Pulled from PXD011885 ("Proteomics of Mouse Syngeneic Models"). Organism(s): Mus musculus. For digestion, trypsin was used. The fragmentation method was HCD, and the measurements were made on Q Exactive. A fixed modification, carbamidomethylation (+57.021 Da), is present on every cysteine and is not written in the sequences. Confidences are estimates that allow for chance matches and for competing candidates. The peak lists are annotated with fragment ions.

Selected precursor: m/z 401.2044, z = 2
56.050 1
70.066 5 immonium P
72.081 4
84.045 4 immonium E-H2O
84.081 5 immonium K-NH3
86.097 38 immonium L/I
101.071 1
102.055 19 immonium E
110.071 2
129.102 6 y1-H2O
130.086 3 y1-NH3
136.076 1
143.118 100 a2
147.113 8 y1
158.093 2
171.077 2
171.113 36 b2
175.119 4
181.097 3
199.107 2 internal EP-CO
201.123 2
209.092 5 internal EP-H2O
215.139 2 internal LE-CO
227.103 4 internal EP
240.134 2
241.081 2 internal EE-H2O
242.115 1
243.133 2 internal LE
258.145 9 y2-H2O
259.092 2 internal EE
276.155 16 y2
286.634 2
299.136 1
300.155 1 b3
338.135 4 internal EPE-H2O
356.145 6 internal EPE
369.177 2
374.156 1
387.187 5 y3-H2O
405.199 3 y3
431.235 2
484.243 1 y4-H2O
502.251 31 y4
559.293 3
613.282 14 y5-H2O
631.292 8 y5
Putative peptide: GLEPEEK
Estimated confidence: 0.99
Not ruled out: n/a
PTMs: none; Elemental formula: C34H56N8O14; Intensity explained: 90%; Cleavages seen: 5 of 6; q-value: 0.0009; Neutral mass: 800.394 Da; Residues whose order the peaks leave open: G1-L2